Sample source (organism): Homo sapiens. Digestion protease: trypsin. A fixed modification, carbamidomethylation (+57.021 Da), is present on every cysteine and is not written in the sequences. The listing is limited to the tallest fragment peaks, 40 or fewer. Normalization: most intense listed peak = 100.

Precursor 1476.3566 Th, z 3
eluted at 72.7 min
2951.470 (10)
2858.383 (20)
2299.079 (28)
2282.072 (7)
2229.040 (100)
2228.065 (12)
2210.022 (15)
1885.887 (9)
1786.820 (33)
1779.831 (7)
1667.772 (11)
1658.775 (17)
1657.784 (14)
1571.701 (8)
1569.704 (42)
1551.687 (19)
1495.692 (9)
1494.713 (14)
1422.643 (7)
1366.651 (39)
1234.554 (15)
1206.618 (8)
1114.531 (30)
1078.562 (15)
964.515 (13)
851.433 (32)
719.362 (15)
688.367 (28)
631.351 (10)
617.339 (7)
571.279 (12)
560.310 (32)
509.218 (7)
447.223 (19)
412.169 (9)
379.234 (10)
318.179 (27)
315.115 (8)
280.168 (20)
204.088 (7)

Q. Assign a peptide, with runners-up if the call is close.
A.
* CGPPPPIDN[+0.9840]GDITSFPLSVYAPASSVEYQCQNLYQLEGNK 0.90

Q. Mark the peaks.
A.
b3	315.115
y3	318.179
b4	412.169
y4	447.223
b5	509.218
y5	560.310
PASSVE internal	571.279
PLSVYA internal	631.351
y6	688.367
b7	719.362
y7	851.433
y8	964.515
y9	1078.562
y19^2	1114.531
y10	1206.618
b12	1234.554
y11	1366.651
b14	1422.643
y12	1494.713
b15-18	1551.687
b15	1569.704
y13	1657.784
y13 iso1	1658.775
b17	1779.831
y14	1786.820
y15	1885.887
y19-18	2210.022
y19	2228.065
y20-17	2282.072
y20	2299.079
y25	2858.383